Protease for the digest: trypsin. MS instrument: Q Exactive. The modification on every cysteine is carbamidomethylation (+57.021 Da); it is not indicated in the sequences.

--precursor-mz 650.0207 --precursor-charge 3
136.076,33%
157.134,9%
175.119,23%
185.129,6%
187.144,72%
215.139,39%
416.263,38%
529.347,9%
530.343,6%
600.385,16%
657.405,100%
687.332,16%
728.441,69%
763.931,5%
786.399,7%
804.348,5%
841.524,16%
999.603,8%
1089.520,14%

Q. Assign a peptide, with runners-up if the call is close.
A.
1) TIAGTGADVYSAIAGAIGALR (very high)

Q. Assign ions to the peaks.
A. y7 = 657.405 | a2 = 187.144 | y8 = 728.441 | b2 = 215.139 | y4 = 416.263 | imm(Y) = 136.076 | y1 = 175.119 | y9 = 841.524 | y6 = 600.385 | b8 = 687.332 | b12-H2O = 1089.520 | y5 = 529.347 | internal IA-CO = 157.134 | y11 = 999.603 | b9 = 786.399 | internal IA = 185.129

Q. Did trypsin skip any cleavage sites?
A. No site was missed.